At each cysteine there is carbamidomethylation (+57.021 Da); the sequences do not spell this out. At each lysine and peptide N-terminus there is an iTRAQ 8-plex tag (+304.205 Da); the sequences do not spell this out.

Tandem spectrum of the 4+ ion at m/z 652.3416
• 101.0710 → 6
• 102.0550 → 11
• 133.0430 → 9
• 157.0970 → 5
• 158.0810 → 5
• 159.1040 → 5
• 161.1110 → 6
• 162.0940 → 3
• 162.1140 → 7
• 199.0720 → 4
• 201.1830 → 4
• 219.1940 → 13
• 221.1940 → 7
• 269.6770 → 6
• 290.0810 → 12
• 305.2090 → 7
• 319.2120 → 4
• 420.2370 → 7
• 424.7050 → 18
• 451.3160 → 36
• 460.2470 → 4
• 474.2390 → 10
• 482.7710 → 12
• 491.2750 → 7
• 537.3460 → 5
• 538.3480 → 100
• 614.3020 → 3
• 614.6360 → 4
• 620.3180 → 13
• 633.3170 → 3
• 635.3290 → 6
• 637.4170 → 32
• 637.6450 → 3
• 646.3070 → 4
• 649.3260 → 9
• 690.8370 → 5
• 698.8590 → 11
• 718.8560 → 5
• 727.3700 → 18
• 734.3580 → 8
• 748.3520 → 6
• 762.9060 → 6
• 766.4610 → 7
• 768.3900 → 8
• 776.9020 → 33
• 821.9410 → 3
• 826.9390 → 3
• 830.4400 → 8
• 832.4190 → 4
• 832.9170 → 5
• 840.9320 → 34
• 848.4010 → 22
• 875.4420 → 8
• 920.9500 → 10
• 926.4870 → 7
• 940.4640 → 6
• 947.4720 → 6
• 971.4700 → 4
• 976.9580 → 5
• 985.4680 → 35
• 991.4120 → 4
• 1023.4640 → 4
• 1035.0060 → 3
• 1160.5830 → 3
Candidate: DAENNVVNHVGVQCEVSK
Reliability: 0.99
Modifications: only the fixed ones
Formula: C95[13C]14H180N32[15N]2O37S
Precursor error: -0.3 ppm
Protein: PAS domain-containing protein (PTTT1_LOCUS11908, A0A8J9TH90)
Species: Phaeodactylum tricornutum
Residues whose order the peaks leave open: V7-N8
Interpreted peaks:
ion	m/z
y1	451.32
y2	538.35
y2++	269.68
y3	637.42
y3++	319.21
y4	766.46
y5	926.49
y12++	830.44
b1	420.24
b2	491.28
b3	620.32
b4	734.36
b5	848.40
b6	947.47
b8	1160.58
b9++	649.33
b10++	698.86
b11++	727.37
b12++	776.90
b13++	840.93
b14++	920.95
b15++	985.47
b16++	1035.01
b11-NH3++	718.86
b12-NH3++	768.39
b13-NH3++	832.42
b15-NH3++	976.96
VG internal	157.10
CE internal	290.08
imm. Q	101.07
imm. E	102.06
imm. C(cam)	133.04
whole tag	305.21
b13-NH3++ iso1	832.92

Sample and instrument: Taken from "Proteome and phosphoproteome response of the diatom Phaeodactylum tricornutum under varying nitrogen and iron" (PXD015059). Derived from Phaeodactylum tricornutum. The sample: material: cells. Enzyme: trypsin. For these measurements the instrument was LTQ Orbitrap Velos.